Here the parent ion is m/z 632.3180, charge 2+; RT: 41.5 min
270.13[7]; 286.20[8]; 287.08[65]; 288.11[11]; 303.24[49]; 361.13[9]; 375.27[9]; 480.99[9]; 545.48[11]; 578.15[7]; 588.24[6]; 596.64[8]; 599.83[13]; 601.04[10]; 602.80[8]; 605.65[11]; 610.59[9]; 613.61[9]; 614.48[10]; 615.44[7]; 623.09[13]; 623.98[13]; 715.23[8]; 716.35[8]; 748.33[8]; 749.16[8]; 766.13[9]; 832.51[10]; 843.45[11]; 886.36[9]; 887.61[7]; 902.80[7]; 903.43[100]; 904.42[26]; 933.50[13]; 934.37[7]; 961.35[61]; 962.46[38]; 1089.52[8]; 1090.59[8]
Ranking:
* [Carbamidomethyl]-FRPGPGYEQR [more likely than not]
Neutral mass: 1262.621 Da
Identified fragments:
270.13[7] "?"; 286.20[8] "y2-17"; 287.08[65] "?"; 288.11[11] "?"; 303.24[49] "y2"; 361.13[9] "b2"; 375.27[9] "y6^2"; 480.99[9] "?"; 545.48[11] "b9^2"; 578.15[7] "y4-17"; 588.24[6] "?"; 596.64[8] "?"; 599.83[13] "?"; 601.04[10] "?"; 602.80[8] "?"; 605.65[11] "?"; 610.59[9] "?"; 613.61[9] "?"; 614.48[10] "?"; 615.44[7] "?"; 623.09[13] "precursor-18^2"; 623.98[13] "?"; 715.23[8] "?"; 716.35[8] "?"; 748.33[8] "?"; 749.16[8] "?"; 766.13[9] "?"; 832.51[10] "b7"; 843.45[11] "?"; 886.36[9] "y8-17"; 887.61[7] "?"; 902.80[7] "?"; 903.43[100] "y8"; 904.42[26] "y8 isotope"; 933.50[13] "a8"; 934.37[7] "?"; 961.35[61] "b8"; 962.46[38] "b8 isotope"; 1089.52[8] "b9"; 1090.59[8] "?"

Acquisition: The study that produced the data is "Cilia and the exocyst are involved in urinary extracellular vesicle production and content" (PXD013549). Material from Canis lupus familiaris was analysed. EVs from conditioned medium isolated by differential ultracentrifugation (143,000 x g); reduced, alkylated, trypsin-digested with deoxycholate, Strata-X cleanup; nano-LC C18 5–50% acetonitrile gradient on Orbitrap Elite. Conditions of this sample: strain: MDCK; material: extracellular vesicles from conditioned medium; medium: MEM with 5% exosome-depleted FBS; extract: ultracentrifugation pellet, tryptic digest. The protease used was trypsin. Instrument used: LTQ Orbitrap Elite. Fragment masses are of low resolution, good to about 0.5 m/z.